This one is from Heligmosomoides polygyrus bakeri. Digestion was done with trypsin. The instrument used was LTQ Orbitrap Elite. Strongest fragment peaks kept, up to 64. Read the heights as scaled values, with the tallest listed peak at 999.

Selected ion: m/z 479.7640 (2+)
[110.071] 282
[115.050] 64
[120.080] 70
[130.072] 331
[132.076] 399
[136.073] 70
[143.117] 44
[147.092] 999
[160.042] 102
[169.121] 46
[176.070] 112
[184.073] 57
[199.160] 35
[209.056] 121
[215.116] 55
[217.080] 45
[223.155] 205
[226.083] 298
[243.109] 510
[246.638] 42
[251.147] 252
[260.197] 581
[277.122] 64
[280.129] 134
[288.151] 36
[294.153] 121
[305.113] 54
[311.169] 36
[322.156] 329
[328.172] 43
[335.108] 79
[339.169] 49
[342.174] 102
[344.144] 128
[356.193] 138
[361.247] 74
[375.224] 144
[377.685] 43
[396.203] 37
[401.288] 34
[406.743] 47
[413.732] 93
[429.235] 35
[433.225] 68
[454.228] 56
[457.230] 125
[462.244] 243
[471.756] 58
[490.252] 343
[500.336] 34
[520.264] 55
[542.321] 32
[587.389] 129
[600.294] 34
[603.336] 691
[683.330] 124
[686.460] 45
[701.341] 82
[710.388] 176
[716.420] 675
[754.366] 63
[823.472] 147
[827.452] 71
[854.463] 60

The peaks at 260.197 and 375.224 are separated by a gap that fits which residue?
Gap 115.027: aspartate (D), residue mass 115.027.

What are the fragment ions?
260.197 -> y2, 375.224 -> y3, 490.252 -> y4, 603.336 -> y5, 716.420 -> y6, 243.109 -> b2, 356.193 -> b3, 827.452 -> y7-NH3, 226.083 -> b2-NH3, 339.169 -> b3-NH3, 215.116 -> a2, 344.144 -> int(LDD), 457.230 -> int(LLDD)

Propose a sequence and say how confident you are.
NQLLDDLK
Reliability: high
Other contenders: none in contention

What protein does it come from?
Sushi domain-containing protein (HPBE_LOCUS17915, A0A183G7X1), residues 24 to 31.

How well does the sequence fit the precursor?
Error in ppm: +0.4 (calculated m/z 479.7638).

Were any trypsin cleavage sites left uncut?
The peptide contains none.

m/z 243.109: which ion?
m/z 243.109 is assigned as b2, that is, the first 2 residues (NQ), charge 1+.